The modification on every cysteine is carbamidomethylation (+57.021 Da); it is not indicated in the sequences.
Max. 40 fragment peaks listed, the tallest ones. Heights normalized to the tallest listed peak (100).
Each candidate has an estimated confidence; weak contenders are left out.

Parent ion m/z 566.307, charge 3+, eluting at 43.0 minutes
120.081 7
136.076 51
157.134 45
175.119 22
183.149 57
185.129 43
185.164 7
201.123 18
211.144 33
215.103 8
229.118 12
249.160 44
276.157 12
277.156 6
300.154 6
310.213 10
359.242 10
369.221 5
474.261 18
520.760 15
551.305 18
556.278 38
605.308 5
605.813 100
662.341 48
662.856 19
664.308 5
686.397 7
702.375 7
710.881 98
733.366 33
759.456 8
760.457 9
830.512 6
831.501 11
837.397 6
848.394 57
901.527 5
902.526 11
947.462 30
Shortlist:
1) LYPIVASVTSDGYRR 90%
PTMs: none
Calculated mass: 1695.8944 Da
Cleavages seen: 6 of 14
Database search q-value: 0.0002
Species: Frankia alni
Order not shown by the fragments: L1-Y2, P3-I4, S7-D11, G12-R14
Interpreted peaks: 136.076 [immonium Y], 175.119 [y1], 183.149 [int PI-CO], 201.123 [int VT], 211.144 [int PI], 249.160 [a2], 276.157 [y4 2+], 277.156 [b2], 310.213 [int PIV], 520.760 [y9 2+], 551.305 [y4], 556.278 [y10 2+], 605.813 [y11 2+], 710.881 [y13 2+]
Another precursor seems to contribute: ALVDAGMDIAR (2+, m/z 566.29): 185.129 [b2], 359.242 [y3], 605.308 [y5], 733.366 [y7], 848.394 [y8], 947.462 [y9]

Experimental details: Biological source: Frankia alni ACN14a. Sample details: strain: ACN14a. The sample was digested using trypsin. MS/MS acquired on Q Exactive.